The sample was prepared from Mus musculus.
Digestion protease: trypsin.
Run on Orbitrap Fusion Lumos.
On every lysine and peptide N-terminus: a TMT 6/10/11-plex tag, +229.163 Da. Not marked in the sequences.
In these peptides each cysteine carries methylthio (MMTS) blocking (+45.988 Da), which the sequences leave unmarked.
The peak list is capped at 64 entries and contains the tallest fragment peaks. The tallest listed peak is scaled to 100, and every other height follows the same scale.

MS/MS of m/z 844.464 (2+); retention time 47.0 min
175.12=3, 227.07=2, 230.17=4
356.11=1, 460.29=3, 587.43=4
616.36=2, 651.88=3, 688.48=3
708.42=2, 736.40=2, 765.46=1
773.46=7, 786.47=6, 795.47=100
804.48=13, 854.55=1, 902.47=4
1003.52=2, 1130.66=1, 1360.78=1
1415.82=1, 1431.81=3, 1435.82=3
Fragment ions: 175.12 -> y1, 460.29 -> y4, 736.40 -> y6, 587.43 -> b1, 688.48 -> b2, 902.47 -> y8-98, 1003.52 -> y9-98, 854.55 -> b4-98, 1130.66 -> b6-98, 616.36 -> b7-98^2+, 651.88 -> b8-98^2+, 708.42 -> b9-98^2+, 795.47 -> precursor-98^2+, 230.17 -> intact tag
Interpretation: KTPS(+79.97)FETALR
Certainty: 98%
PTMs: phosphorylation on S4
Molecular formula: C67[13C]8H125N16[15N]2O23P
Monoisotopic mass: 1686.9112 Da
Explained intensity: 78%
Backbone bonds with an ion: 5 of 9
Source protein: Obscurin (Obscn, A2AAJ9)
Organism: Mus musculus
Measured neutral mass: 1686.913 Da
Stretches of unproven order: P3-S4, F5-E6, T7-L9